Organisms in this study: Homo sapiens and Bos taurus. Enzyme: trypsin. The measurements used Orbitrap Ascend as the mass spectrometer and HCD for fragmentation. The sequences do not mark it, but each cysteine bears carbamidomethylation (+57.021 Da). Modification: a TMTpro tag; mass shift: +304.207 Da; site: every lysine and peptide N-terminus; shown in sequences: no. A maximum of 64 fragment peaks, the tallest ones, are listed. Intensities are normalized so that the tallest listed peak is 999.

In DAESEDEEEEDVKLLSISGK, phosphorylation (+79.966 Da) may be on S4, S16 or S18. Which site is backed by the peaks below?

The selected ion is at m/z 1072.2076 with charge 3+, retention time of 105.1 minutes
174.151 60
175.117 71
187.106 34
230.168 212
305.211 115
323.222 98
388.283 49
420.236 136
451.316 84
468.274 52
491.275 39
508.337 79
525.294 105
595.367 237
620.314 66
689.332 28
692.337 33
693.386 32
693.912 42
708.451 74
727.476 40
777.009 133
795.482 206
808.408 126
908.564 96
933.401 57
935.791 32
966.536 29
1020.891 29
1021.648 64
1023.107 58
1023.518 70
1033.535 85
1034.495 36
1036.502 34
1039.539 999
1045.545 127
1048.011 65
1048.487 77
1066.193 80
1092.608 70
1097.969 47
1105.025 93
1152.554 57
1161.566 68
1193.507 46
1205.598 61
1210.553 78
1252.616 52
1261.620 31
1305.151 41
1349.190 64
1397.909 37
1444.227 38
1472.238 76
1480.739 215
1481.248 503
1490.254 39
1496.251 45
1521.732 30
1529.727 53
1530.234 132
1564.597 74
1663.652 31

Site assignment: S4 (DAES[+79.9663]EDEEEEDVKLLSISGK). Ion(s) y9++ at 777.009, y5 at 795.482 and y6 at 908.564: match for S4, no match for S16. Evidence: y3 at 595.367, y9++ at 777.009 and y5 at 795.482. Fits S4. Does not fit S18.

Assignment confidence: firm
Marked peaks: y1 (451.316) | y2 (508.337) | y3 (595.367) | y4 (708.451) | y5 (795.482) | y6 (908.564) | y7 (1021.648) | y8++ (727.476) | y9++ (777.009) | y14++ (1092.608) | b1 (420.236) | b2 (491.275) | b3 (620.314) | b15++ (1210.553) | y19-H3PO4++ (1349.190) | b4-H3PO4 (689.332) | b6-H3PO4 (933.401) | b11-H3PO4 (1564.597) | b12-H3PO4 (1663.652) | b13-H3PO4++ (1048.487) | b14-H3PO4++ (1105.025) | b15-H3PO4++ (1161.566) | b17-H3PO4++ (1261.620) | b18-H3PO4++ (1305.151) | precursor-H3PO4+++ (1039.539) | precursor-H2O+++ (1066.193) | whole tag (305.211)